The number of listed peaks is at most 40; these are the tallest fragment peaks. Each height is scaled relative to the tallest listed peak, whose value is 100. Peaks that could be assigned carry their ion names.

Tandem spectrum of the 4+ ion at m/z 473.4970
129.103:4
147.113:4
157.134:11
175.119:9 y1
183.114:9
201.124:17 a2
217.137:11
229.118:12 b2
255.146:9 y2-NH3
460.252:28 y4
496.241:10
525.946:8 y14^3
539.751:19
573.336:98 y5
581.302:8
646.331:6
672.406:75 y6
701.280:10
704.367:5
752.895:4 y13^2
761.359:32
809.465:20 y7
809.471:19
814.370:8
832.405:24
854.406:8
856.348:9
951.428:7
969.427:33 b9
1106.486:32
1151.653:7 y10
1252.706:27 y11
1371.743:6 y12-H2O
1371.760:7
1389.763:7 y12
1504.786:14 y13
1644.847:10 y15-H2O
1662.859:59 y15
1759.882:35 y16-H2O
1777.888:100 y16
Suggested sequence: LDSADHTTQLHVLTSPR 0.99
Mods: none
Elemental formula: C80H131N25O28
Mass error: -0.3 ppm
Matched intensity: 70%
Protein match: Hemolin (LOC113504177, A0A7E5WPS0)
Location: 347-363

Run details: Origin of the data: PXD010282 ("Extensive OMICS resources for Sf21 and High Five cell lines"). The study covers Spodoptera frugiperda and Trichoplusia ni. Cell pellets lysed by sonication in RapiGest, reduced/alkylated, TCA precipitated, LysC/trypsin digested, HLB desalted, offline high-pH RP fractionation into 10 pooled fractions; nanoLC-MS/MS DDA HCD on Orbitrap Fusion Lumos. Conditions of this sample: strain: High Five; material: cells; extract: tryptic peptides, high pH reversed-phase prefractionated; method: MaxQuant Andromeda peak list, HCD FTMS. Enzyme used for proteolysis: trypsin. Charge deconvolution was applied to those fragments whose charge was readable.